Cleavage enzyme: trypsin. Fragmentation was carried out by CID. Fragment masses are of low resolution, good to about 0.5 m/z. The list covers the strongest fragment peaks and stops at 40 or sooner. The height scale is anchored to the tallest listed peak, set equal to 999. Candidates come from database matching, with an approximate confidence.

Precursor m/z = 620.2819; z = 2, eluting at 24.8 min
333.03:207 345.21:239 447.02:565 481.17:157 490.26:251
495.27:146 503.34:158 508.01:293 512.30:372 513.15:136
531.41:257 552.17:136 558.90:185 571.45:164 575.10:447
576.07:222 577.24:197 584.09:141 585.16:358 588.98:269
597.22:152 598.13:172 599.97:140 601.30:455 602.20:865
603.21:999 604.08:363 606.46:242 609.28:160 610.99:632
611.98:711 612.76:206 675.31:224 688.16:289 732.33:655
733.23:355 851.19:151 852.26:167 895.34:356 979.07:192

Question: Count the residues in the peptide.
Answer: 11 residues in total.

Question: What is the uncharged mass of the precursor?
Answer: 1238.549 Da [(m/z − 1.00728) × 2].

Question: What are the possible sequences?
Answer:
* TDQYGGSLENR (confidence 98%)

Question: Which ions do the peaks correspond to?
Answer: b3 (345.21), b4-H2O (490.26), b4 (508.01), y9++ (512.30), y4 (531.41), parent-H2O++ (610.99), y6 (675.31), y7 (732.33), y7 13C (733.23), y8 (895.34)

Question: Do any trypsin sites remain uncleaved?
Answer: No missed sites.

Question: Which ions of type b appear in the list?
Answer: b3 and b4.